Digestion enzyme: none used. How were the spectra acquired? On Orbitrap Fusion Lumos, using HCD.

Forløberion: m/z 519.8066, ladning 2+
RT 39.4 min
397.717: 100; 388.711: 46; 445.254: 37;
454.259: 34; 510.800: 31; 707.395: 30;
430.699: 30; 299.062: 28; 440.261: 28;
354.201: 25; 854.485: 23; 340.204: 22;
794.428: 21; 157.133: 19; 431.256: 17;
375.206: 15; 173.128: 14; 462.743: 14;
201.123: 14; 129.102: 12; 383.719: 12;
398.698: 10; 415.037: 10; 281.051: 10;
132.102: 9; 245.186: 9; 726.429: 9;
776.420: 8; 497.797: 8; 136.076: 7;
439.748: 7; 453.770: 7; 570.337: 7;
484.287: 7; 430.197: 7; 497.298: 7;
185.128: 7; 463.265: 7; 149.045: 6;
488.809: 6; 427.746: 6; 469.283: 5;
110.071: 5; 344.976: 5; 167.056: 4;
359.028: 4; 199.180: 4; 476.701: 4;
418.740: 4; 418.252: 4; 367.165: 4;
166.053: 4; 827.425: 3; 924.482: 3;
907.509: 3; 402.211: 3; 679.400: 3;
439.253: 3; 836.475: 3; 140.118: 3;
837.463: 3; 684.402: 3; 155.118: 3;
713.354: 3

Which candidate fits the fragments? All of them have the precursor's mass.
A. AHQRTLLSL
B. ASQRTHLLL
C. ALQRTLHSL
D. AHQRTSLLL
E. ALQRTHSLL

Option E, ALQRTHSLL. Ion matches (b and y): 6 for A, 7 for B, 10 for C, 7 for D and 15 for E.

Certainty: firm, 99%
Ions assigned: {"H immonium": 110.071, "y1+": 132.102, "a2+": 157.133, "internal-SL-CO": 173.128, "b2+": 185.128, "internal-SL": 201.123, "y2+": 245.186, "b6++": 354.201, "b7-H2O++": 388.711, "b7++": 397.717, "y7-H2O++": 418.740, "y7++": 427.746, "b8-H2O++": 445.254, "b8++": 454.259, "b4+": 469.283, "y8++": 484.287, "p-H2O++": 510.800, "b5+": 570.337, "a6+": 679.400, "b6+": 707.395, "y6+": 726.429, "b7-H2O+": 776.420, "b7+": 794.428, "y7-H2O+": 836.475, "y7-NH3+": 837.463, "y7+": 854.485, "b8+": 907.509}